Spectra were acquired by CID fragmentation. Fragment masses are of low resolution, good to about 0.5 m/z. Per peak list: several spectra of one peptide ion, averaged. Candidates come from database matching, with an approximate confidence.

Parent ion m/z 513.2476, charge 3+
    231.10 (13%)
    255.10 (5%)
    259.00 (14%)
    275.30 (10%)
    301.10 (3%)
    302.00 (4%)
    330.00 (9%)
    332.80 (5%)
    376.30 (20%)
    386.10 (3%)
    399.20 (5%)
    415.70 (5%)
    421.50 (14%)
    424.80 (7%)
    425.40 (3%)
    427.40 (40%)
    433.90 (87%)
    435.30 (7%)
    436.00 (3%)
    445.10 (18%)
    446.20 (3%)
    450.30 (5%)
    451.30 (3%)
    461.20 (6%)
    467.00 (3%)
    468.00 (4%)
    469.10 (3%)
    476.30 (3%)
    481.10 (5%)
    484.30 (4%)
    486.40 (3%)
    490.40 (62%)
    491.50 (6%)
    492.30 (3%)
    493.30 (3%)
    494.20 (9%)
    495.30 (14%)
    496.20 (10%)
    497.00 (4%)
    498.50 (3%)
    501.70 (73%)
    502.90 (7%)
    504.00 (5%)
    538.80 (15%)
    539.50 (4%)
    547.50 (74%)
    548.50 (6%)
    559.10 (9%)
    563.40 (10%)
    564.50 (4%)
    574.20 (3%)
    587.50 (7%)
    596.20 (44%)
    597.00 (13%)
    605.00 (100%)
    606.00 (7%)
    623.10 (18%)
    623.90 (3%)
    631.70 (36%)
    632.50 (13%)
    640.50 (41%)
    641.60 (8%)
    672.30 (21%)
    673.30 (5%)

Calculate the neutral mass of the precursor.
1536.721 Da, the result of (m/z minus 1.00728) times 3.

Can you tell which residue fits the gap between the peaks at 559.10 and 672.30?
Gap: 113.20 | Match: leucine or isoleucine (L/I) | Residue mass: 113.08

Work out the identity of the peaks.
- y4 2+, 275.30
- y6 2+, 376.30
- y7 2+, 433.90
- y8 2+, 490.40
- y9 2+, 547.50
- y10 2+, 605.00
- y11 2+, 640.50
- y11 3+, 427.40
- b2, 259.00
- b3, 330.00
- b4, 445.10
- b5, 559.10
- b6, 672.30
- b9 2+, 495.30
- a2, 231.10
- b4 isotope, 446.20
- b6 isotope, 673.30

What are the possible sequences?
E[-18.0106]FADNLDSDFKVR, probability 99%